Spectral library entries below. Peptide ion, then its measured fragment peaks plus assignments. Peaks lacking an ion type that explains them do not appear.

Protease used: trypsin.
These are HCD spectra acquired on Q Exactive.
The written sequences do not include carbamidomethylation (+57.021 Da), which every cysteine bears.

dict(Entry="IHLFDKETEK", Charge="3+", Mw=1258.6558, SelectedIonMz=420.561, m_z=np.array([129.1023, 251.1501, 110.0715, 130.0863, 147.1127, 223.1551, 120.0809, 382.8640, 896.4362, 573.7933, 102.0553, 364.2341, 377.2052, 506.2444, 749.3664, 488.2353, 258.1446, 513.2452, 505.2626, 634.3383, 448.7210, 317.6735]), i=np.array([100, 86, 82, 51, 47, 47, 32, 24, 19, 17, 16, 16, 16, 15, 13, 13, 12, 12, 12, 10, 9, 7]), annotation=["y1-H2O", "b2", "imm H", "y1-NH3", "y1", "a2", "imm F", "y9³⁺", "y7", "y9²⁺", "imm E", "b3", "y3", "y4", "y6", "y4-H2O", "y2-H2O", "int HLFD", "y8²⁺", "y5", "y7²⁺", "y5²⁺"])
Conf.: 0.99

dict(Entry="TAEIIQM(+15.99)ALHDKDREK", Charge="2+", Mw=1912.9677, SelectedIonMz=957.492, m_z=np.array([925.4916, 302.1345, 432.2565, 415.2184, 675.3779, 927.4645, 173.0920, 1111.5857, 1194.6228, 1322.6814, 948.9844, 790.4047, 1040.5481, 1435.7650, 387.2234, 1386.6804, 948.4855, 547.2835, 145.0971, 1258.6201, 528.3027, 1499.7649, 750.3854, 718.3848, 1482.7278, 774.9274, 1418.7313, 806.9270, 1239.6028, 693.8425, 215.1389, 243.1338, 661.8442, 1175.6045, 1369.6600]), i=np.array([100, 69, 36, 35, 29, 28, 26, 22, 19, 19, 18, 18, 15, 13, 12, 12, 11, 10, 10, 9, 9, 9, 8, 7, 7, 7, 7, 6, 6, 5, 5, 5, 5, 5, 5]), annotation=["parent-CH4SO²⁺", "b3", "y3", "b4", "y5", "y7", "b2", "y9", "y10-CH4SO", "y11-CH4SO", "parent-NH3²⁺", "y6", "y8", "y12-CH4SO", "a4", "y11", "parent-H2O²⁺", "y4", "a2", "y10", "b5", "y12", "y12²⁺", "y12-CH4SO²⁺", "b13", "y13-CH4SO²⁺", "b13-CH4SO", "y13²⁺", "b11", "y11²⁺", "int EI-CO", "int EI", "y11-CH4SO²⁺", "b11-CH4SO", "y11-NH3"])
Conf.: 0.99

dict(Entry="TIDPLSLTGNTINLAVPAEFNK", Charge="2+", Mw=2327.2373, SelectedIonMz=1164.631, m_z=np.array([705.3563, 804.4248, 408.2241, 298.1398, 1588.8362, 298.1759, 875.4622, 183.1492, 211.1441, 1102.5891, 1487.7849, 261.1558, 280.1656, 187.1441, 330.1661, 445.2083, 688.3290, 215.1390, 627.3353, 326.1711, 537.2673, 169.0971, 609.3253, 988.5504, 1788.9525, 740.4188, 512.3085, 559.2512, 201.1234, 687.3473, 722.4055, 213.0867, 228.1341, 413.2035, 427.2197]), i=np.array([100, 12, 10, 10, 10, 8, 8, 8, 8, 7, 7, 7, 7, 7, 6, 6, 6, 6, 6, 5, 5, 4, 4, 4, 4, 4, 4, 4, 4, 4, 3, 3, 3, 3, 3]), annotation=["y6", "y7", "y3", "int PAE", "y15", "int PLS", "y8", "int PL-CO", "int PL", "y10", "y14", "y2", "int PLS-H2O", "a2", "b3", "int PAEF", "y6-NH3", "b2", "b6", "int IDP", "y4", "int PA", "b6-H2O", "y9", "y17", "b7", "int PLSLT", "int PAEFN", "int LS", "y6-H2O", "b7-H2O", "int DP", "int IN", "int DPLS", "b4"])
Conf.: 0.99